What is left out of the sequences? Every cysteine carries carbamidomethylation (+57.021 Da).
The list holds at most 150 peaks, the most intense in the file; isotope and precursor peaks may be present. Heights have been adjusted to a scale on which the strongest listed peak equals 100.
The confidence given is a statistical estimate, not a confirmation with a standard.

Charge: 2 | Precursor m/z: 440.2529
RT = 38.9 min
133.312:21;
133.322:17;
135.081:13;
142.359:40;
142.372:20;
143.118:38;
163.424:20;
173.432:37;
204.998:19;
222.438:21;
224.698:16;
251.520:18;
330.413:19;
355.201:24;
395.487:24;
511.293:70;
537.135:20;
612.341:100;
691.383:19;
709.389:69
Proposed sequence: VAPGSVTSR(+6)
Confidence in the match: 0.55
Other contenders: none
Precursor neutral mass: 878.491 Da
Fragment matches:
a_2 143.118
y_7++ 355.201
b_6 511.293
b_7 612.341
y_7-H2O 691.383
y_7 709.389

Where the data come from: Sample organism: Homo sapiens. Recorded for this sample: strain: HEK293T; material: cells; extract: FLAG pull-down of PP7-tagged RNA. The protease used was trypsin. Fragmentation was carried out by HCD, with Orbitrap Fusion as the instrument.